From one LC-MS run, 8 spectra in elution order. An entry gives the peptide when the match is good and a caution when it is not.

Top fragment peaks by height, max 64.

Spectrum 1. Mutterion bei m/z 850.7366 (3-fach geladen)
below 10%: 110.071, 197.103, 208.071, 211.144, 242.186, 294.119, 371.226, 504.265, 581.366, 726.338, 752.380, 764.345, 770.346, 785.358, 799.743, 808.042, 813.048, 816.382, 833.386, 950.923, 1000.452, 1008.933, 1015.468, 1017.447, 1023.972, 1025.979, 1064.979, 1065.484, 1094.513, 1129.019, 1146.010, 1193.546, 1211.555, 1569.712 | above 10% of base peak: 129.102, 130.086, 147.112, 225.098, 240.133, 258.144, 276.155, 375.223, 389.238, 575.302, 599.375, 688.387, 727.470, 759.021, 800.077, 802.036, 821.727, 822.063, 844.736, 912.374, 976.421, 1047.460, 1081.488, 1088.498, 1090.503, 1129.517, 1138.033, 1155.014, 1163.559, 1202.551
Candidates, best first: {"KESEAVEWQ[Deamidated]QKAQM[Oxidation]VQEDLEK": "50%", "KESEAVEWQQ[Deamidated]KAQM[Oxidation]VQEDLEK": "10%", "KESEAVEWQQKAQ[Deamidated]M[Oxidation]VQEDLEK": "5%", "KESEAVEWQQKAQM[Oxidation]VQ[Deamidated]EDLEK": "5%", "none of these": "30%"}
The fragments leave the site open.
Precursor neutral mass: 2549.188 Da
Fragment assignments (first sequence): 129.102 y1-H2O | 130.086 y1-NH3 | 147.112 y1 | 240.133 b2-H2O | 258.144 b2 | 276.155 y2 | 371.226 y3-H2O | 389.238 y3 | 504.265 y4 | 808.042 y20+++ | 844.736 p-H2O+++ | 1015.468 b17-NH3++ | 1023.972 b17++ | 1081.488 b18++ | 1094.513 y18-H2O++ | 1129.019 b19-H2O++ | 1129.517 b19-NH3++ | 1138.033 b19++ | 1193.546 b20-H2O++ | 1202.551 b20++ | 1211.555 y20++

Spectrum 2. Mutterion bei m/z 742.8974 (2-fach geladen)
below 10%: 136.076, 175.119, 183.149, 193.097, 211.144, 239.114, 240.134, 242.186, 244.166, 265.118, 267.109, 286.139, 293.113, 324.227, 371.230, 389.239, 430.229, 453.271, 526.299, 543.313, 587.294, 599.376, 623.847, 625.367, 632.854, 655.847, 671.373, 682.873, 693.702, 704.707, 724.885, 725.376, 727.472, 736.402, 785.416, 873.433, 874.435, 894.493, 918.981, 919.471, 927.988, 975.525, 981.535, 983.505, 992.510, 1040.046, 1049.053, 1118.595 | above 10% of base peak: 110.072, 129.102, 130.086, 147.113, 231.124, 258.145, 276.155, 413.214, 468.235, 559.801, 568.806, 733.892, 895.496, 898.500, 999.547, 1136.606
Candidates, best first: {"GYKHTLNQID[Dehydrated]SVK": "60%", "GYKHTLNQIDS[Dehydrated]VK": "30%"}
The fragments leave the site open.
Source protein: Alpha-2-HS-glycoprotein (AHSG, P12763)
Precursor neutral mass: 1483.780 Da
Fragment assignments (first sequence): 110.072 immonium H | 129.102 y1-H2O | 130.086 y1-NH3 | 136.076 immonium Y | 147.113 y1 | 193.097 a2 | 239.114 int(HT) | 430.229 y4 | 468.235 b4-H2O | 543.313 y5 | 559.801 y10-H2O++ | 568.806 y10++ | 587.294 b5 | 623.847 y11-H2O++ | 632.854 y11++ | 671.373 y6 | 733.892 p-H2O++ | 785.416 y7 | 898.500 y8 | 981.535 y9-H2O | 999.547 y9 | 1118.595 y10-H2O | 1136.606 y10

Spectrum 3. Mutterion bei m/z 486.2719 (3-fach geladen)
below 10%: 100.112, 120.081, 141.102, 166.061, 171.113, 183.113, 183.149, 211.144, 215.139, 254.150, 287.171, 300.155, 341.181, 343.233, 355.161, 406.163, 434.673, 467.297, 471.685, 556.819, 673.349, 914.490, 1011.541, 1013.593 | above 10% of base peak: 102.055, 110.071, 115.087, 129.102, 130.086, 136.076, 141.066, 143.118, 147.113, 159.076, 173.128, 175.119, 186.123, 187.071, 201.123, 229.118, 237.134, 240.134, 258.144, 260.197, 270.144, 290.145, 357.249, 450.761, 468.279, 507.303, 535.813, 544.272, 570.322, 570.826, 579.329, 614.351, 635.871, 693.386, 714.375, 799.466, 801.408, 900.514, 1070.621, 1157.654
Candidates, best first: {"ADLSGITK[Carbamidomethyl]EQPLK": "75%", "none of these": "25%"}
Precursor neutral mass: 1455.794 Da
Fragment assignments: 102.055 immonium E | 129.102 y1-H2O | 130.086 y1-NH3 | 143.118 int(GI-CO) | 147.113 y1 | 159.076 a2 | 171.113 int(GI) | 173.128 int(LS-CO) | 183.113 int(LS-H2O) | 183.149 int(PL-CO) | 187.071 b2 | 201.123 int(LS) | 211.144 int(PL) | 215.139 int(IT) | 229.118 int(DL) | 240.134 int(LSG-H2O) | 258.144 int(LSG) | 260.197 y2 | 287.171 int(TK[Carbamidomethyl]) | 300.155 b3 | 355.161 int(EQP) | 357.249 y3 | 450.761 y7++ | 467.297 y4-H2O | 468.279 y4-NH3 | 507.303 y8++ | 535.813 y9++ | 544.272 int(TK[Carbamidomethyl]EQ) | 570.322 y10-H2O++ | 570.826 y10-H2O++ 13C | 579.329 y10++ | 614.351 y5 | 635.871 y11++ | 693.386 y12++ | 799.466 y6 | 900.514 y7 | 1013.593 y8 | 1070.621 y9 | 1157.654 y10

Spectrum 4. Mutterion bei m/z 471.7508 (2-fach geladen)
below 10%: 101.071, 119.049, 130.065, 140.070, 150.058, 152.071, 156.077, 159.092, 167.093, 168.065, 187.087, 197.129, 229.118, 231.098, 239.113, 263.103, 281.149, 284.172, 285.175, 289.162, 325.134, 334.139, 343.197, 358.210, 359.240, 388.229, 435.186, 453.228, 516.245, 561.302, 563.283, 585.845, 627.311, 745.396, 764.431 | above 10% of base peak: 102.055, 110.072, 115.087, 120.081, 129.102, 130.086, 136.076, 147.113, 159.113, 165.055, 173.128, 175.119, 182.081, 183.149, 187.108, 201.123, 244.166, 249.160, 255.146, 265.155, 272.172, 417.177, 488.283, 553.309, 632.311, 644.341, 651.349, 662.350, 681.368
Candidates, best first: {"VKDFATVY": "98%"}
Matched intensity: 30%
Bond coverage: 4 of 7
Source protein: Apolipoprotein A-I (APOA1, P15497)
Precursor neutral mass: 941.487 Da
Fragment assignments: 120.081 immonium F | 136.076 immonium Y | 182.081 y1 | 281.149 y2 | 334.139 int(DFA) | 343.197 b3 | 435.186 int(DFAT) | 561.302 b5 | 644.341 b6-H2O | 662.350 b6

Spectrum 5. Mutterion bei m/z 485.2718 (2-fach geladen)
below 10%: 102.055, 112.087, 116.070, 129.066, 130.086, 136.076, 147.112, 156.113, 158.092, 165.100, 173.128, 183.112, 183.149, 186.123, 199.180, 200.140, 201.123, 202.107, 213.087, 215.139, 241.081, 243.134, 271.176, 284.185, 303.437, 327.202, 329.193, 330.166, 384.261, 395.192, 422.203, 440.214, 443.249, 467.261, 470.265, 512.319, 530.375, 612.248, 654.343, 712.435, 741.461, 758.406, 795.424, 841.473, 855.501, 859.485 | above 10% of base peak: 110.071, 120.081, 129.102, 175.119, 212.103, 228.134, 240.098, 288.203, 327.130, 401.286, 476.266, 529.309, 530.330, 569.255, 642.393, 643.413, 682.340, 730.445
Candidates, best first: {"QE[Dehydrated]SLELIR": "80%", "none of these": "20%"}
Precursor neutral mass: 968.529 Da
Fragment assignments: 102.055 immonium E | 112.087 immonium R-NH3 | 158.092 y1-NH3 | 173.128 int(SL-CO) | 175.119 y1 | 183.112 int(SL-H2O) | 201.123 int(SL) | 212.103 a2 | 215.139 int(LE-CO) | 240.098 b2 | 243.134 int(LE) | 271.176 y2-NH3 | 288.203 y2 | 327.130 b3 | 330.166 int(SLE) | 384.261 y3-NH3 | 401.286 y3 | 422.203 b4-H2O | 440.214 b4 | 443.249 int(SLEL) | 476.266 p-H2O++ | 512.319 y4-H2O | 530.330 y4 | 569.255 b5 | 643.413 y5 | 654.343 a6 | 682.340 b6 | 712.435 y6-H2O | 730.445 y6 | 795.424 b7 | 841.473 y7

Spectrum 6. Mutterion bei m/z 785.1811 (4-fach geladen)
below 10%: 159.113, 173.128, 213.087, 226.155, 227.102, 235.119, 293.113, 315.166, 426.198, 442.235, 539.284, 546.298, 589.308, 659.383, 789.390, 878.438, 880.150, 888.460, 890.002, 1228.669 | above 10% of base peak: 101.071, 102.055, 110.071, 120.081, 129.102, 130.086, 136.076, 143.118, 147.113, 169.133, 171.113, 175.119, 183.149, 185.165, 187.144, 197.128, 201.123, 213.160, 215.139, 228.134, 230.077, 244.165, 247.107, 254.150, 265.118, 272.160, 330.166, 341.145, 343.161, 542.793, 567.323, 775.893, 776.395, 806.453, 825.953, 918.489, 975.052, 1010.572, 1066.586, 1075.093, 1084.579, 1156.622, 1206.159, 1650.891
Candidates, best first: {"AVTLDGGLVYEAGLKPNNLKPVVAEFHGTK": "99%"}
Matched intensity: 82%
Bond coverage: 16 of 29
Source protein: Serotransferrin (TF, Q29443)
Precursor neutral mass: 3136.695 Da
Fragment assignments: 102.055 immonium E | 110.071 immonium H | 120.081 immonium F | 129.102 y1-H2O | 130.086 y1-NH3 | 136.076 immonium Y | 143.118 a2 | 147.113 y1 | 169.133 int(PV-CO) | 171.113 b2 | 173.128 int(VT-CO) | 185.165 int(LV-CO) | 187.144 int(TL-CO) | 197.128 int(PV) | 201.123 int(VT) | 213.160 int(LV) | 215.139 int(TL) | 226.155 int(KP) | 228.134 int(NL) | 230.077 int(DGG) | 244.165 a3 | 254.150 b3-H2O | 265.118 int(YE-CO) | 272.160 b3 | 293.113 int(YE) | 330.166 int(TLD) | 343.161 int(LDGG) | 539.284 b6-H2O | 542.793 y10++ | 567.323 int(PNNLK) | 589.308 y5 | 789.390 y7 | 825.953 y15++ | 880.150 y25+++ | 888.460 y8 | 890.002 y16++ | 918.489 y26+++ | 975.052 y18++ | 1010.572 y19++ | 1075.093 y20++ | 1084.579 y10 | 1156.622 y21++ | 1206.159 y22++ | 1650.891 y15

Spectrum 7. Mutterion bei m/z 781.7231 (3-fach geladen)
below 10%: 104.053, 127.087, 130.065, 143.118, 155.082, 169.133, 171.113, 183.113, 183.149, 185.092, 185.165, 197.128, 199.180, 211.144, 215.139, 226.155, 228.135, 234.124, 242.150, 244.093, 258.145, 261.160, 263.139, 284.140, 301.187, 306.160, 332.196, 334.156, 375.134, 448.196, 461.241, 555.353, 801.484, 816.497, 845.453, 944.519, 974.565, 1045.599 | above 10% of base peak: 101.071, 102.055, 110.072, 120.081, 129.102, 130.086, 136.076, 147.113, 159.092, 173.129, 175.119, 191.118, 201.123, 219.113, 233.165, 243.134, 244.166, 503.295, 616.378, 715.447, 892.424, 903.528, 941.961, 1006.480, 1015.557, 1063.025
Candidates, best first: {"AFLEVNEEGSEAAASTVISIAGR plus a sodium ion in place of a proton (+21.982 Da), site not determined": "90%"}
Source protein: Antithrombin-III (SERPINC1, P41361)
Precursor neutral mass: 2342.147 Da
Fragment assignments: 102.055 immonium E | 120.081 immonium F | 175.119 y1 | 191.118 a2 | 219.113 b2 | 242.150 int(IAG) | 332.196 b3 | 461.241 b4 | 503.295 y5 | 616.378 y6 | 715.447 y7 | 816.497 y8 | 892.424 y18++ | 903.528 y9 | 941.961 y19++ | 974.565 y10 | 1006.480 y20++ | 1045.599 y11 | 1063.025 y21++

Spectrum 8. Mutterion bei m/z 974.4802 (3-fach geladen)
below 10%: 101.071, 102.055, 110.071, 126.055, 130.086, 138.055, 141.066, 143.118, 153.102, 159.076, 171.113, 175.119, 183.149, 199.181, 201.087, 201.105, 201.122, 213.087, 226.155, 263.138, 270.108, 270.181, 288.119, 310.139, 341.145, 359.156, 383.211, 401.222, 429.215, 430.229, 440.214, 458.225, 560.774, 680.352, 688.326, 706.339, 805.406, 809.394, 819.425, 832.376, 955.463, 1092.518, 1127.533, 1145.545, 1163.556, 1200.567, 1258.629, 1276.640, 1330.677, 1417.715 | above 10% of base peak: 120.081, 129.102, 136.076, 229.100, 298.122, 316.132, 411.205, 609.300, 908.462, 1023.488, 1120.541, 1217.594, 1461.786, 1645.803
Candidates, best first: {"GTEAVGSTFLEAIPMSLPPDVEFNRPF": "99%"}
Matched intensity: 78%
Bond coverage: 16 of 26
Source protein: Alpha-1-antiproteinase (SERPINA1, P34955)
Precursor neutral mass: 2920.419 Da
Fragment assignments: 102.055 immonium E | 120.081 immonium F | 141.066 b2-H2O | 143.118 int(AV-CO) | 159.076 b2 | 171.113 int(AV) | 201.087 int(EA) | 201.105 int(PM-CO) | 201.122 int(SL) | 213.087 int(PD) | 229.100 int(PM) | 263.138 y2 | 270.108 b3-H2O | 288.119 b3 | 298.122 int(PMS-H2O) | 310.139 int(PPD) | 316.132 int(PMS) | 341.145 b4-H2O | 359.156 b4 | 429.215 int(IPMS) | 430.229 a5 | 440.214 b5-H2O | 458.225 b5 | 560.774 y9++ | 609.300 y10++ | 680.352 y5 | 809.394 y6 | 832.376 b9-H2O | 908.462 y7 | 1023.488 y8 | 1092.518 b11 | 1120.541 y9 | 1145.545 b12-H2O | 1163.556 b12 | 1200.567 y10-NH3 | 1217.594 y10 | 1258.629 b13-H2O | 1276.640 b13 | 1330.677 y11 | 1417.715 y12 | 1645.803 y14

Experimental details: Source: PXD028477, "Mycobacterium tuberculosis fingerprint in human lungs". Organisms in this study: Homo sapiens and Mycobacterium tuberculosis H37Rv. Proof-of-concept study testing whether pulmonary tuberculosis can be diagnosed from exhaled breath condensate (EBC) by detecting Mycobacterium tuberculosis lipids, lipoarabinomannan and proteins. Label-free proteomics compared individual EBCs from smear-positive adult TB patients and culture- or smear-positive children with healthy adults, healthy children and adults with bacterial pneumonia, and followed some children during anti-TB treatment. Conditions of this sample: material: exhaled breath condensate; extract: total protein, trypsin digest. The proteins underwent trypsin digestion. The instrument was Q Exactive HF-X.